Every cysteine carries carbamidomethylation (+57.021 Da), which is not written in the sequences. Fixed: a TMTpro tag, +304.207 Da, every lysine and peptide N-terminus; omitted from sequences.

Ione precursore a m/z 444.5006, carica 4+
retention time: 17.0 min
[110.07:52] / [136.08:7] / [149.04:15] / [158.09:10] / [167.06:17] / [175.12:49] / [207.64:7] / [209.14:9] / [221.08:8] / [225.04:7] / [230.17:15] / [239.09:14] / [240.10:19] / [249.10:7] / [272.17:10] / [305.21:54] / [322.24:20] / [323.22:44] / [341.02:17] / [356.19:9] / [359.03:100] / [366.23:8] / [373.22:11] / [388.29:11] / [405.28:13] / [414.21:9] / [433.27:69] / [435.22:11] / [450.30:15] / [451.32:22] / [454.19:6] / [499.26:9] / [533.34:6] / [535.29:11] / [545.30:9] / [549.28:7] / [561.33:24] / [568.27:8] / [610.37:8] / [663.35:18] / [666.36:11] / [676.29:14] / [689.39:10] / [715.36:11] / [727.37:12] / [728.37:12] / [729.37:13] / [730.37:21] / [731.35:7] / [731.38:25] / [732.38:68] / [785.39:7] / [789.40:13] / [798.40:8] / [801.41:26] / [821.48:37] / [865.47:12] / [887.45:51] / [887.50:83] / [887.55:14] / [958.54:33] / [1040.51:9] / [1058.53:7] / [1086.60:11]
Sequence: QQQQAHGGNAK
Chance of being right: 99%
Mods: only the fixed ones; Explained intensity: 32%; Bonds covered: 6 of 10; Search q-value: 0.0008; Protein's organism: Mus musculus
Peak labels:
[110.07:52] "imm(H)" / [136.08:7] "n/a" / [149.04:15] "n/a" / [158.09:10] "n/a" / [167.06:17] "n/a" / [175.12:49] "n/a" / [207.64:7] "n/a" / [209.14:9] "n/a" / [221.08:8] "n/a" / [225.04:7] "n/a" / [230.17:15] "n/a" / [239.09:14] "n/a" / [240.10:19] "n/a" / [249.10:7] "n/a" / [272.17:10] "n/a" / [305.21:54] "cleaved tag" / [322.24:20] "n/a" / [323.22:44] "n/a" / [341.02:17] "n/a" / [356.19:9] "n/a" / [359.03:100] "n/a" / [366.23:8] "n/a" / [373.22:11] "n/a" / [388.29:11] "n/a" / [405.28:13] "a1" / [414.21:9] "n/a" / [433.27:69] "b1" / [435.22:11] "n/a" / [450.30:15] "n/a" / [451.32:22] "y1" / [454.19:6] "n/a" / [499.26:9] "n/a" / [533.34:6] "a2" / [535.29:11] "y8-NH3++" / [545.30:9] "n/a" / [549.28:7] "n/a" / [561.33:24] "b2" / [568.27:8] "n/a" / [610.37:8] "n/a" / [663.35:18] "y10-NH3++" / [666.36:11] "n/a" / [676.29:14] "n/a" / [689.39:10] "b3" / [715.36:11] "n/a" / [727.37:12] "n/a" / [728.37:12] "n/a" / [729.37:13] "n/a" / [730.37:21] "n/a" / [731.35:7] "n/a" / [731.38:25] "n/a" / [732.38:68] "n/a" / [785.39:7] "n/a" / [789.40:13] "n/a" / [798.40:8] "n/a" / [801.41:26] "n/a" / [821.48:37] "n/a" / [865.47:12] "n/a" / [887.45:51] "n/a" / [887.50:83] "y6" / [887.55:14] "n/a" / [958.54:33] "y7" / [1040.51:9] "n/a" / [1058.53:7] "n/a" / [1086.60:11] "y8"

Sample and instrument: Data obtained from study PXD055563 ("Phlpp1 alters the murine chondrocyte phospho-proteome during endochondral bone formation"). Species: Mus musculus. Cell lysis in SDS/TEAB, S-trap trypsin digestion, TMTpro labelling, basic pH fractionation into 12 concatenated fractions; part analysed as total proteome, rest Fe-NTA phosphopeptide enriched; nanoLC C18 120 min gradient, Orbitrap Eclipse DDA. The sample: material: chondrocytes; extract: total protein (unenriched); fraction: 05. Protein digestion was performed with trypsin.